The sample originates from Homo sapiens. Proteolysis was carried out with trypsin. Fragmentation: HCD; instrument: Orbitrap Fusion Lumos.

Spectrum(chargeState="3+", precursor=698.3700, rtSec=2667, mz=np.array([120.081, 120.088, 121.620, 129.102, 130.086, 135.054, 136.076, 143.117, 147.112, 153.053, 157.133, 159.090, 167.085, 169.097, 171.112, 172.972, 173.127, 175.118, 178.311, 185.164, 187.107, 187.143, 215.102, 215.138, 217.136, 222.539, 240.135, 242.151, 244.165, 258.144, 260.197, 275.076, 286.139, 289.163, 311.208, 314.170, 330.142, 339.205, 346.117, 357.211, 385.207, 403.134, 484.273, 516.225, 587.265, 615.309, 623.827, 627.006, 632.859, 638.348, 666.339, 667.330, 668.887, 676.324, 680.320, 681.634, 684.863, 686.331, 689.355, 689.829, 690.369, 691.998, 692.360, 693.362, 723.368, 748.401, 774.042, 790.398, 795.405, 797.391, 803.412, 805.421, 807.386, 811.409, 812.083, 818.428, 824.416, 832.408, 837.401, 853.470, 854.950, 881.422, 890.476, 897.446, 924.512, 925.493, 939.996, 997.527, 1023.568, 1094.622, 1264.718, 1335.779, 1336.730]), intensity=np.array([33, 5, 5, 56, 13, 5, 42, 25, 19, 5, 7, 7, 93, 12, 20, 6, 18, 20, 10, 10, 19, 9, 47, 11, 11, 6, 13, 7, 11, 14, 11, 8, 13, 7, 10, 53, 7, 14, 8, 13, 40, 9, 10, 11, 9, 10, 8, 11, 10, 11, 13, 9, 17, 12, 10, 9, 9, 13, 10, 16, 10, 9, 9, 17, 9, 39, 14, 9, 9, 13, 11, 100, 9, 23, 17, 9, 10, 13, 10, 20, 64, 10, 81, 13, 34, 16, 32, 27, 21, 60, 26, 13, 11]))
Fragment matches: 147.112 [y1 +K] | 260.197 [y2 +L] | 638.348 [y5 +TYN] | 853.470 [y7 +SK] | 924.512 [y8 +A] | 1023.568 [y9 +V] | 1094.622 [y10 +A] | 1264.718 [y12 +GI] | 632.859 [y12^2+] | 1335.779 [y13 +A] | 748.401 [y14^2+ +C[Carbamidomethyl]] | 805.421 [y15^2+ +N] | 854.950 [y16^2+ +V] | 890.476 [y17^2+ +A] | 939.996 [y18^2+ +V] | 627.006 [y18^3+] | 997.527 [y19^2+ +D] | 215.102 [b2 +VD] | 314.170 [b3 +V] | 385.207 [b4 +A] | 484.273 [b5 +V] | 129.102 [y1-H2O] | 130.086 [y1-NH3] | 357.211 [y3-NH3] | 187.107 [a2] | 692.360 [prec-H2O^3+] | 143.117 [VA-CO internal] | 171.112 [VA internal] | 240.135 [VAS-H2O internal] | 242.151 [AGI internal] | 258.144 [VAS internal] | 286.139 [DVA internal] | 346.117 [NC[Carbamidomethyl]A internal] | 136.076 [Imm-Y]
ID: VDVAVNC[Carbamidomethyl]AGIAVASKTYNLK
Est. probability: 99%
Also possible: -
Chemical formula: C91H153N25O29S
Theoretical neutral mass: 2092.0987 Da
Share of listed intensity explained: 57%
Bonds covered: 15 of 19
Protein: 3-hydroxyacyl-CoA dehydrogenase type-2 (HSD17B10, Q99714)
Protein positions: 85-104
Species: Homo sapiens